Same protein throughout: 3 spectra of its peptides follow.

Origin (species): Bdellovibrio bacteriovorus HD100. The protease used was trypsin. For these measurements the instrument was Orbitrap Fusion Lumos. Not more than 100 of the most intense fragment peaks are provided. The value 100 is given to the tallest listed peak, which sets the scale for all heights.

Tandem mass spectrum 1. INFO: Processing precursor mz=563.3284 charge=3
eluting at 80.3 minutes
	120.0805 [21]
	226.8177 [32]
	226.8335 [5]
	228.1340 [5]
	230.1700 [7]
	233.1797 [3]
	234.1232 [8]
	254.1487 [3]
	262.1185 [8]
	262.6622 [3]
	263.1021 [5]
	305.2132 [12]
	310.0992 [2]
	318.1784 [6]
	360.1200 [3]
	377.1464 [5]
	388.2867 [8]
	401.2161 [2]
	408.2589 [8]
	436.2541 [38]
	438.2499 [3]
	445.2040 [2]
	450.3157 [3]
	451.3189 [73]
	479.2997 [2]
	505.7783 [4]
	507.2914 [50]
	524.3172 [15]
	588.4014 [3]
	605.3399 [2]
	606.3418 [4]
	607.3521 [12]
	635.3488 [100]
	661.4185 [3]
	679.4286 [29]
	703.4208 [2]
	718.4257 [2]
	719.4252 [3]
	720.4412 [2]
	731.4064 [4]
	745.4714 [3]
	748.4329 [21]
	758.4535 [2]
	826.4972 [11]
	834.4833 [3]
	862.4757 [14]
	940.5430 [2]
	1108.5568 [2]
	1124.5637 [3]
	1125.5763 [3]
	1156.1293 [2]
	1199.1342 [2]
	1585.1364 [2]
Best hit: [TMTpro]-MAQLNFDLK[TMTpro]
Confidence in the match: firm, 99%
Identified fragments: imm. F 120.0805, LN internal 228.1340, NF-28 internal 234.1232, NF internal 262.1185, FD internal 263.1021, cleaved tag 305.2132, NFD internal 377.1464, a1 408.2589, b1 436.2541, y1 451.3189, a2 479.2997, b2 507.2914, a3 607.3521, b3 635.3488, y3-18 661.4185, y3 679.4286, a4 720.4412, b4-17 731.4064, b4 748.4329, y4 826.4972, a5 834.4833, b5 862.4757, y5 940.5430, b7 1124.5637, b7+i 1125.5763

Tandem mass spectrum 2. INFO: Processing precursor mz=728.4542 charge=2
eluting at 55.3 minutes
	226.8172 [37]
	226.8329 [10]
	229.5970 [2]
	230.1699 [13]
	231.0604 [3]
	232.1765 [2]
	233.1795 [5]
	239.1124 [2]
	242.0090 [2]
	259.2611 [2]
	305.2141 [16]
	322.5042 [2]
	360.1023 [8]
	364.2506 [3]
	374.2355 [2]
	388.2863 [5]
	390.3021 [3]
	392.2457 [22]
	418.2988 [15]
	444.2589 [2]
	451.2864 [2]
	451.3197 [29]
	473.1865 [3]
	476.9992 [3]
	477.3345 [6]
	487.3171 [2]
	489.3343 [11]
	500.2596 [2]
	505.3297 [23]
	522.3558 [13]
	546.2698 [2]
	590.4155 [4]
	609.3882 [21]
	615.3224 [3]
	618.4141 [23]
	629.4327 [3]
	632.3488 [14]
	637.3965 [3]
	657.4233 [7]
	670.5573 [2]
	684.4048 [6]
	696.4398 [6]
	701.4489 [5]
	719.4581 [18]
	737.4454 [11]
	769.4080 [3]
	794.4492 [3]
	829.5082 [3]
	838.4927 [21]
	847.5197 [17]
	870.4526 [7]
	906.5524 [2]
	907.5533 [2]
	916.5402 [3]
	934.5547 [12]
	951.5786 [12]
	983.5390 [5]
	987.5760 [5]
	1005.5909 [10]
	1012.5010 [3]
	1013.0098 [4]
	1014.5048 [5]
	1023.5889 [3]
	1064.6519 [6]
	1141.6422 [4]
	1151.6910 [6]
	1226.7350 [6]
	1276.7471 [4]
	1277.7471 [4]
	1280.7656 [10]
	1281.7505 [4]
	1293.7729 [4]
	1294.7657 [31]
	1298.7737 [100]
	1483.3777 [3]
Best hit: [TMTpro]-SILTQSAK[TMTpro]
Confidence in the match: firm, 99%
Identified fragments: cleaved tag 305.2141, a1 364.2506, b1 392.2457, y1 451.3197, a2 477.3345, b2-18 487.3171, b2 505.3297, y2 522.3558, a3 590.4155, y3 609.3882, b3 618.4141, b4-18 701.4489, b4 719.4581, y4 737.4454, b5-18 829.5082, y5 838.4927, b5 847.5197, a6 906.5524, b6-18 916.5402, b6 934.5547, y6 951.5786, b7-18 987.5760, b7 1005.5909

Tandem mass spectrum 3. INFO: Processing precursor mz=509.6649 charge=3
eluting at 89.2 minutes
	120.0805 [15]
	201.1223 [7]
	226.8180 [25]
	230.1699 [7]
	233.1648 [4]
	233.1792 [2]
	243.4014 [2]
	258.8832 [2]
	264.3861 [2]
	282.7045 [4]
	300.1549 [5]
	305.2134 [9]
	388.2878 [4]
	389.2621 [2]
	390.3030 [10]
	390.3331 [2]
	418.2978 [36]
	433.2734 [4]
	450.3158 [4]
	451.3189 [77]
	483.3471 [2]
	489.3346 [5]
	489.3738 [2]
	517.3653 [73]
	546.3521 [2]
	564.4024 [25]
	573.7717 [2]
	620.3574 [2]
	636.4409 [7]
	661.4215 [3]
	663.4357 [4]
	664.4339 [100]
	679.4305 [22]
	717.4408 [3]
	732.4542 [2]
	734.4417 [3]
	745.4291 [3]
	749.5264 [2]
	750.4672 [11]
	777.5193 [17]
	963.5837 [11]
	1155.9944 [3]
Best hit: [TMTpro]-IVFLADLK[TMTpro]
Confidence in the match: firm, 99%
Identified fragments: imm. F 120.0805, y2(2+) 282.7045, LAD internal 300.1549, cleaved tag 305.2134, a1 390.3030, b1 418.2978, y1 451.3189, a2 489.3738, b2 517.3653, y2 564.4024, a3 636.4409, y3-18 661.4215, b3 664.4339, y3 679.4305, y4-18 732.4542, a4 749.5264, y4 750.4672, b4 777.5193, b6 963.5837

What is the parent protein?
Adventurous gliding motility protein U (Bd2374, Q6MKL4).

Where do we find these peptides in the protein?
MAQLNFDLK (305-313), SILTQSAK (550-557), IVFLADLK (760-767).

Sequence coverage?
A total of 25 of 996 residues (3%).